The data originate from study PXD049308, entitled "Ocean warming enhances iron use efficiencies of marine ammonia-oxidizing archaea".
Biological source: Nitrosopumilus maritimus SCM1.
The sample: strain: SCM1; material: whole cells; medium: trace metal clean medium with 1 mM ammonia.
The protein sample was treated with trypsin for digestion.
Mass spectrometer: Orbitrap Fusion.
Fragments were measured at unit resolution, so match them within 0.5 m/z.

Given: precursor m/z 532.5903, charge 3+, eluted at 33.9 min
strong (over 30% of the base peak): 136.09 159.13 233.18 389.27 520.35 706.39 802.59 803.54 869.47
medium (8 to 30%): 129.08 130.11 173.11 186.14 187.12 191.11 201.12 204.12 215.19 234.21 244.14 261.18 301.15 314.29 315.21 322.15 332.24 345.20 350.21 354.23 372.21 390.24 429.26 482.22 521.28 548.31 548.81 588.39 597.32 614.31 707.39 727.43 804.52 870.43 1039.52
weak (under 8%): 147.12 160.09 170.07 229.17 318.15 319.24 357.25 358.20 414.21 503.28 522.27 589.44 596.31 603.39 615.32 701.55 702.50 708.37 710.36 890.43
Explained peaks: {"147.12": "y(1)", "204.12": "y(2)", "332.24": "y(3)", "389.27": "y(4)", "520.35": "y(5)", "706.39": "y(6)", "869.47": "y(7)", "1039.52": "y(9)", "201.12": "b(2)", "314.29": "b(3)", "429.26": "b(4)", "215.19": "b(4) 2+", "614.31": "b(6)", "727.43": "b(7)", "890.43": "b(8)", "129.08": "y(1)-H2O", "130.11": "y(1)-NH3", "186.14": "y(2)-H2O", "187.12": "y(2)-NH3", "372.21": "y(4)-NH3", "503.28": "y(5)-NH3", "596.31": "b(6)-H2O", "597.32": "b(6)-NH3", "710.36": "b(7)-NH3", "173.11": "a(2)", "136.09": "immonium Y", "159.13": "immonium W", "390.24": "y(4) isotope", "521.28": "y(5) isotope", "615.32": "b(6) isotope", "707.39": "y(6) isotope", "870.43": "y(7) isotope"}
Peptide matches: {"AELDQGLYWMGQGK": "99%"}
Chemical formula: C71H106N18O22S | Calculated monoisotopic mass: 1594.7450 Da | Share of listed intensity explained: 68% | Bond coverage: 12 of 13 | From protein: Alcohol dehydrogenase zinc-binding domain protein (Nmar_1622, A9A640) | Protein positions: 308-321 | Protein's organism: Nitrosopumilus maritimus | Neutral mass: 1594.749 Da | Residues the ladder does not order: A1-E2